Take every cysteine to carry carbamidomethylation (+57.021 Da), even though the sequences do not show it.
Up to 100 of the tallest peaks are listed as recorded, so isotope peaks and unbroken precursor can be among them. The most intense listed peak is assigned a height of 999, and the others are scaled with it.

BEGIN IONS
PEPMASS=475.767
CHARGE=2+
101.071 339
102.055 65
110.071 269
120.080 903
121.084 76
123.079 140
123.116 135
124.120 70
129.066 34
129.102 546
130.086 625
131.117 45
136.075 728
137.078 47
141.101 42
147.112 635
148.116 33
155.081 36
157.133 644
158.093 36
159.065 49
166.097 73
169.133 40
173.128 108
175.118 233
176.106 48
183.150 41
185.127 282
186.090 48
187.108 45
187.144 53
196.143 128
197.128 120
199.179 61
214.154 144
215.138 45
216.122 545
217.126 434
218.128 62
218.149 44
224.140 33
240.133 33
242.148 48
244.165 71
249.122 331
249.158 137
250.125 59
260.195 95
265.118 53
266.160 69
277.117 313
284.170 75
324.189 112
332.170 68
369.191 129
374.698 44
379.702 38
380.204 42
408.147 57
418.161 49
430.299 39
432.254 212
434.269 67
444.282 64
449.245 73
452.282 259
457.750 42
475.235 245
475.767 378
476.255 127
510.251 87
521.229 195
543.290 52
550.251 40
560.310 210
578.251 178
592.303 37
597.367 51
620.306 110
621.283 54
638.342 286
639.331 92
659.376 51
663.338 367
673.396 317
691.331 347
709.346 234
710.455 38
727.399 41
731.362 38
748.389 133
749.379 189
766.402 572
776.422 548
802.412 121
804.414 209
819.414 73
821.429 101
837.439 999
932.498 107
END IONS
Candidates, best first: {"LAQADGLLK, carrying a sodium ion in place of a proton (+21.982 Da) at an undetermined site": "probable"}
Measured neutral mass: 949.519 Da
Peaks accounted for: 101.071 imm. Q, 129.102 y1-H2O, 130.086 y1-NH3, 147.112 y1, 148.116 y1 13C, 157.133 a2, 185.127 b2, 260.195 y2, 374.698 y7-H2O 2+, 408.147 internal AQAD(+21.98), 430.299 y4, 475.767 parent 2+, 521.229 b5, 578.251 b6, 638.342 y6, 663.338 a7, 691.331 b7, 748.389 y7-H2O, 749.379 y7-NH3, 766.402 y7, 776.422 a8, 804.414 b8, 837.439 y8

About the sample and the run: The origin of the sample is Saccharomycopsis capsularis. The sample: strain: Y-17639; genotype: wild type; material: cells; medium: YM agar; time: 24 days; condition: sporulation. Protease used: trypsin. The experiment used Q Exactive as its mass spectrometer. The peak lists were processed by MaxQuant, which moves fragments of known charge to their 1+ m/z.